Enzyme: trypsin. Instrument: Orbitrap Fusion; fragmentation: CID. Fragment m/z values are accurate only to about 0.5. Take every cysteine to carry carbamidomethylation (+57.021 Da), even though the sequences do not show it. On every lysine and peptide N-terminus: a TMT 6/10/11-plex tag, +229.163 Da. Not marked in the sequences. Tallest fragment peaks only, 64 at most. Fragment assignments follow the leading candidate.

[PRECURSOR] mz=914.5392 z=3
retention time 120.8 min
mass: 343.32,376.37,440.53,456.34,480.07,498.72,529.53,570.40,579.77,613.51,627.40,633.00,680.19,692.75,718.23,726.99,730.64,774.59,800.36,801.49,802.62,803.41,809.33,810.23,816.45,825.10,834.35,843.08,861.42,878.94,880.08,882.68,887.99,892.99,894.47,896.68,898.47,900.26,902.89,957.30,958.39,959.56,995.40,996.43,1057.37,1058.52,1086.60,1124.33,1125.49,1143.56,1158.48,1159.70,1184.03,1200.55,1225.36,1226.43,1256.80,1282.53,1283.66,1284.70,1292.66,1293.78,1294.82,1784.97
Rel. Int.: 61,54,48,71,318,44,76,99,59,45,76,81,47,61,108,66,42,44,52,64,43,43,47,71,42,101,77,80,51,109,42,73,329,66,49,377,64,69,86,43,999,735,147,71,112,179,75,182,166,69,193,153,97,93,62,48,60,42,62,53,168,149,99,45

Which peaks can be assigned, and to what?
958.39: y4; 959.56: y4+i; 480.07: y4^2; 1158.48: y6; 1124.33: b9; 1058.52: y16^2; 995.40: b8; 1057.37: y5; 570.40: b3; 1184.03: b19^2; 1200.55: y19^2; 843.08: b15^2; 1086.60: y17^2; 996.43: b8+i; 1143.56: y18^2; 1225.36: b10; 579.77: y6^2; 861.42: y3; 1226.43: b10+i; 809.33: y11^2; 1282.53: b11

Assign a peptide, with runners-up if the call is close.
1. LLNGPGDVETGTSITVPQKK (99%)

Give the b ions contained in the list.
b3, b8, b9, b10, b11, b15 and b19.

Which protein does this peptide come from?
Putative divalent cation/proton antiporter TMEM165 (TMEM165, Q9HC07), residues 209 to 228.